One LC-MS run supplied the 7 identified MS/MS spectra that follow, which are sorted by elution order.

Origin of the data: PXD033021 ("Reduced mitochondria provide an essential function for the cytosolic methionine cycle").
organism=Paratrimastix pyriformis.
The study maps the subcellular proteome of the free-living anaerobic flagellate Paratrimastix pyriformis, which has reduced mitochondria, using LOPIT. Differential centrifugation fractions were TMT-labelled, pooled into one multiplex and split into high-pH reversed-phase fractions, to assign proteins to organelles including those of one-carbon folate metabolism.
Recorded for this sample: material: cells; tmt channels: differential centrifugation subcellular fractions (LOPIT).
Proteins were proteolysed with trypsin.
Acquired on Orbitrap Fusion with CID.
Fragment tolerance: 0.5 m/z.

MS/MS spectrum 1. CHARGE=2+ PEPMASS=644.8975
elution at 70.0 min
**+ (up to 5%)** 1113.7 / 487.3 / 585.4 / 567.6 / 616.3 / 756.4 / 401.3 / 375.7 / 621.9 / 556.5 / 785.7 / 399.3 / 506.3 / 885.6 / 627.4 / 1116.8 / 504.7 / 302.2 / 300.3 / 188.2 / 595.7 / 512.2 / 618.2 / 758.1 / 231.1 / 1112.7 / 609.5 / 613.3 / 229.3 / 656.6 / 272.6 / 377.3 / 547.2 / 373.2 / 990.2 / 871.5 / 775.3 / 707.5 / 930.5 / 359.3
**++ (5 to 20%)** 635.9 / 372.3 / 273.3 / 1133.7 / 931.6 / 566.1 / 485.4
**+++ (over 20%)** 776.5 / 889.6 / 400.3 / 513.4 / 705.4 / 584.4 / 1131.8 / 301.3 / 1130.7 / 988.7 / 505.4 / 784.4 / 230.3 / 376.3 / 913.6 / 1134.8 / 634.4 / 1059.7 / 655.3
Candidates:
1. [TMT6plex]-AVIAAEEK[TMT6plex] (confidence 0.99)
Fragment assignments: 776.5 y5, 889.6 y6, 400.3 b2, 513.4 b3, 705.4 y4, 584.4 b4, 301.3 b1, 988.7 y7, 505.4 y2, 784.4 b6, 376.3 y1, 913.6 b7, 634.4 y3, 655.3 b5, 635.9 prec-H2O 2+, 372.3 a2, 273.3 a1, 485.4 a3, 487.3 y2-H2O, 585.4 b4 iso1, 756.4 a6, 401.3 b2 iso1, 556.5 a4, 506.3 y2 iso1, 885.6 a7, 627.4 a5, 377.3 y1 iso1

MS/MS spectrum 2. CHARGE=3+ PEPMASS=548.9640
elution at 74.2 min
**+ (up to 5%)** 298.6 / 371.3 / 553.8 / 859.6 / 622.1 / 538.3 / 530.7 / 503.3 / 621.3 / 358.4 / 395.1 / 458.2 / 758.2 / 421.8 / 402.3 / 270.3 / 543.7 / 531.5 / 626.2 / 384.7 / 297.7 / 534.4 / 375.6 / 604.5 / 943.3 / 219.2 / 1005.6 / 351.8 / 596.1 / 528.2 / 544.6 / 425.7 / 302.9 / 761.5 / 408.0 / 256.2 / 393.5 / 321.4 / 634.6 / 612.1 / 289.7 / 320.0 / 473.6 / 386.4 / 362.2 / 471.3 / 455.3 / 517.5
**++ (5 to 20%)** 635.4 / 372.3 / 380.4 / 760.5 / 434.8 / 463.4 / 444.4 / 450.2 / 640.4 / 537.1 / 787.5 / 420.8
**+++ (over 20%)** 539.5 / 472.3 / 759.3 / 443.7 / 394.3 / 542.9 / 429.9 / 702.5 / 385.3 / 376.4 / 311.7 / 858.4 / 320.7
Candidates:
1. [TMT6plex]-GDHTFVGYYK[TMT6plex] (confidence 0.99)
Fragment assignments: 539.5 y2, 472.3 b7 2+, 759.3 y4, 443.7 b6 2+, 394.3 b5 2+, 542.9 prec-H2O 3+, 429.9 y5 2+, 702.5 y3, 385.3 b5-H2O 2+ or b2-NH3, 376.4 y1, 311.7 b4-H2O 2+, 858.4 y5, 320.7 b4 2+, 635.4 b9 2+, 380.4 y4 2+, 760.5 y4 iso1, 434.8 b6-H2O 2+, 463.4 b7-H2O 2+, 640.4 b4, 787.5 b5, 859.6 y5 iso1, 503.3 y6 2+, 358.4 y1-H2O, 402.3 b2

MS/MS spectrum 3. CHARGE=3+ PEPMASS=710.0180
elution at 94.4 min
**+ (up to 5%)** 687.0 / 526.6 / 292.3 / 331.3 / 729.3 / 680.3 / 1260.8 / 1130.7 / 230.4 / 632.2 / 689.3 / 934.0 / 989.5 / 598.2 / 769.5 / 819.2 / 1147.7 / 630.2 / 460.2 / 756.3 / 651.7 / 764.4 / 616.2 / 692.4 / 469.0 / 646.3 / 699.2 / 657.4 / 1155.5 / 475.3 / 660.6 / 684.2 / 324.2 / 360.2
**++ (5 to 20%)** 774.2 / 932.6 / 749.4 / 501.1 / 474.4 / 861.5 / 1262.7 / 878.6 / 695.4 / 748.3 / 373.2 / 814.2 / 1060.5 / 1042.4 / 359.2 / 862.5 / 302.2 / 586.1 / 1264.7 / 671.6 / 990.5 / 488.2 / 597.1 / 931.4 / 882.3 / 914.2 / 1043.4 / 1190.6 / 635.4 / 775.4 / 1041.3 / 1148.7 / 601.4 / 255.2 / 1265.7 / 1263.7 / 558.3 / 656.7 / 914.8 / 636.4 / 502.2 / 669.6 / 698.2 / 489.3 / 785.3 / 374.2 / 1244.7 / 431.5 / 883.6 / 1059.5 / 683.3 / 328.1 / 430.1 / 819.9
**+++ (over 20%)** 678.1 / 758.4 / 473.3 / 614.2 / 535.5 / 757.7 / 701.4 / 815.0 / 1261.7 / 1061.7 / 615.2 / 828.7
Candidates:
1. [Acetyl]-MQAQIC[Carbamidomethyl]PSTPDQQQPK[TMT6plex] (confidence 0.99)
Fragment assignments: 678.1 y10 2+, 473.3 y2, 614.2 b5, 535.5 y7 2+, 757.7 y11 2+, 615.2 b5 iso1, 774.2 b6, 501.1 b4, 474.4 y2 iso1, 878.6 y13 2+, 373.2 b3, 1042.4 b9-NH3, 359.2 y1-NH3, 302.2 b2, 586.1 y8 2+, 914.2 y14 2+, 1043.4 b9-NH3 iso1, 601.4 y3, 502.2 b4 iso1, 1059.5 b9, 729.3 y4, 756.3 b6-H2O, 764.4 b13 2+, 360.2 y1-NH3 iso1

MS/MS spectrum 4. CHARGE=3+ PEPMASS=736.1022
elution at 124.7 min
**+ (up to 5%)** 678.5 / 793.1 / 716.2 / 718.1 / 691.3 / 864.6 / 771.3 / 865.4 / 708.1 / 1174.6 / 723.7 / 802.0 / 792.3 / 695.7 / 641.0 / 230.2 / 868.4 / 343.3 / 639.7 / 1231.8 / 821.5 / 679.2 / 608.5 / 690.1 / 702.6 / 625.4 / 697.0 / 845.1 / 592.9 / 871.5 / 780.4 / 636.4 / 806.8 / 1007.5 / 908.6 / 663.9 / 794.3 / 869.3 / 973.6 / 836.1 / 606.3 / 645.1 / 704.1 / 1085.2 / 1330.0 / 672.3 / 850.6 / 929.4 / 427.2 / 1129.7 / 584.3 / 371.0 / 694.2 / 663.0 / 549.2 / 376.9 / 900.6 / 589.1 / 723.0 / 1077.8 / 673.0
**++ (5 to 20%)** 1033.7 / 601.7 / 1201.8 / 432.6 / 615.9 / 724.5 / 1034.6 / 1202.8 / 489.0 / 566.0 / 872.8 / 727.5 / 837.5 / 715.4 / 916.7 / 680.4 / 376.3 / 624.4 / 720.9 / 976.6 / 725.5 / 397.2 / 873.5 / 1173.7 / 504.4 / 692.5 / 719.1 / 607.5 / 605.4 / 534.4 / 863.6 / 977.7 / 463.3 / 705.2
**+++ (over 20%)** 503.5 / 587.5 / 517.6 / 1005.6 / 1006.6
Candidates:
1. [TMT6plex]-LAPLPAALGPAPPAPPAAAASR (confidence 0.90)
Fragment assignments: 503.5 y11 2+, 587.5 y13 2+, 517.6 b9 2+, 1005.6 y11, 1006.6 y11 iso1, 1033.7 b9, 601.7 b11 2+, 1201.8 b11, 432.6 b7 2+, 615.9 y14 2+, 1034.6 b9 iso1, 1202.8 b11 iso1, 489.0 b8 2+, 566.0 b10 2+, 624.4 b4, 976.6 b8, 1173.7 y13, 863.6 b7, 977.7 b8 iso1, 1174.6 y13 iso1, 343.3 b1

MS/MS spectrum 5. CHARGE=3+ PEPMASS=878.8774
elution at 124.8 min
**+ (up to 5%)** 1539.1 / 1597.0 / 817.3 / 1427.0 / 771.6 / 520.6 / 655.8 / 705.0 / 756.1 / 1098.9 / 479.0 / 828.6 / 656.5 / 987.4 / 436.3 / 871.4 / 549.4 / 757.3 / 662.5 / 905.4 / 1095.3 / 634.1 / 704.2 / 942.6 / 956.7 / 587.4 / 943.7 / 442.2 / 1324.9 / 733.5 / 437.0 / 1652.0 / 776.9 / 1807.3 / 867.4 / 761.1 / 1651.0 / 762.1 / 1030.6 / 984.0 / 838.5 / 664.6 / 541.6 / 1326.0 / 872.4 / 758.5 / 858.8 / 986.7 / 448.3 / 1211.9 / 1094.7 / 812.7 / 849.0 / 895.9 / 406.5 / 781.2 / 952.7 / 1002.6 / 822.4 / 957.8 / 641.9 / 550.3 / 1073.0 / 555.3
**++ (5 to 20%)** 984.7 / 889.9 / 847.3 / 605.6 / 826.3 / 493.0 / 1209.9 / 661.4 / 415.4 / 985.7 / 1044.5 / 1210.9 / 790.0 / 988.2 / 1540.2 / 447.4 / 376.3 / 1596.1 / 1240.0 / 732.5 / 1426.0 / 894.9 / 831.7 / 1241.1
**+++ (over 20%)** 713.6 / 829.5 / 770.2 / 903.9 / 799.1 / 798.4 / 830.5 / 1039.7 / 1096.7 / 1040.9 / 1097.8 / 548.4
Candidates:
1. [TMT6plex]-K[TMT6plex]GINLPQTDLGPLPALTAK[TMT6plex] (confidence 0.99)
Fragment assignments: 713.6 y12 2+ or b9 2+, 829.5 y6, 770.2 b10 2+, 903.9 b13 2+, 798.4 b11 2+, 830.5 y6 iso1, 1039.7 y8, 1096.7 y9, 1097.8 y9 iso1, 548.4 y3, 984.7 b5, 847.3 b12 2+, 605.6 y10 2+ or b7 2+, 826.3 y14 2+, 493.0 b5 2+, 1209.9 y10 or b7, 661.4 y4, 415.4 y6 2+, 985.7 b5 iso1, 1044.5 b16 2+, 790.0 b11-H2O 2+ or b11-NH3 2+, 447.4 y2, 376.3 y1, 1596.1 b11, 732.5 y5, 1539.1 b10, 1597.0 b11 iso1, 520.6 y8 2+, 436.3 b4 2+, 871.4 b4, 549.4 y3 iso1, 662.5 y4 iso1, 942.6 y7, 587.4 b1, 1324.9 y11, 733.5 y5 iso1, 1652.0 y14 iso1, 761.1 b10-H2O 2+, 1651.0 y14, 1326.0 y11 iso1, 872.4 b4 iso1, 448.3 y2 iso1

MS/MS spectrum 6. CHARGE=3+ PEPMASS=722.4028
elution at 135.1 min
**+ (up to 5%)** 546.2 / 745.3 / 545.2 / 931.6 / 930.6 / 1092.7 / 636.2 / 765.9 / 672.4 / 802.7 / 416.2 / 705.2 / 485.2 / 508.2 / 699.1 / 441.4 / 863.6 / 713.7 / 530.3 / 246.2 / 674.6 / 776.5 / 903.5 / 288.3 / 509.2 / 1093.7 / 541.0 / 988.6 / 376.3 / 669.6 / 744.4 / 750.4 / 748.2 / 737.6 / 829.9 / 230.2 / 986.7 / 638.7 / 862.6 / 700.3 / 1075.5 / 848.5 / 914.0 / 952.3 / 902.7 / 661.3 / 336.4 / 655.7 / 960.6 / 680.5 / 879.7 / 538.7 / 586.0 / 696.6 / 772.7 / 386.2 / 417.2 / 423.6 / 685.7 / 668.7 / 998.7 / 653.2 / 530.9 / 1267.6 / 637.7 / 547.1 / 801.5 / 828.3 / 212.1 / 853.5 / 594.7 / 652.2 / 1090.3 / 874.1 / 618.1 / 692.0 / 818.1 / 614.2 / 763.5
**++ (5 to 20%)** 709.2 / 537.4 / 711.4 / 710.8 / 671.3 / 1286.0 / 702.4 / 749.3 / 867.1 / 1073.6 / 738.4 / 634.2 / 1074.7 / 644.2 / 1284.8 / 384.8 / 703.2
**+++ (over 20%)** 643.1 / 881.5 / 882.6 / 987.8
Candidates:
1. [TMT6plex]-GVVEGPLPNPNLLQFDAR (confidence 0.99)
Fragment assignments: 643.1 y11 2+, 881.5 b7, 882.6 b7 iso1, 709.2 b12 2+, 537.4 y9 2+, 671.3 b5, 749.3 y6, 1073.6 y9, 1284.8 y11, 1092.7 b9, 636.2 y5, 672.4 b5 iso1, 485.2 b3, 508.2 y4, 863.6 b7-H2O, 246.2 y2, 776.5 y14 2+, 1093.7 b9 iso1

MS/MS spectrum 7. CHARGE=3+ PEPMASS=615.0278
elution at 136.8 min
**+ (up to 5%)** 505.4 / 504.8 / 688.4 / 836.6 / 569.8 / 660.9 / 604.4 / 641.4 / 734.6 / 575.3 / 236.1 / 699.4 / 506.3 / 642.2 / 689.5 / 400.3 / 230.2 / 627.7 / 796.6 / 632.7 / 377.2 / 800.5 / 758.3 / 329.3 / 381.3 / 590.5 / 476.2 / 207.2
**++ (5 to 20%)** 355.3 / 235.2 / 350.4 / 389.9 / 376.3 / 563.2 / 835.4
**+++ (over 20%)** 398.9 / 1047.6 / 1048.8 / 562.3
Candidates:
1. [TMT6plex]-VFVLFPDPHWK[TMT6plex] (confidence 0.99)
Fragment assignments: 398.9 y4 2+, 1047.6 b7, 562.3 y2, 350.4 y3 2+, 389.9 y4-H2O 2+, 376.3 y1, 563.2 y2 iso1, 835.4 b5, 504.8 y6 2+, 688.4 b4, 641.4 b9 2+, 734.6 b10 2+, 575.3 b3, 699.4 y3, 689.5 b4 iso1, 377.2 y1 iso1, 476.2 b2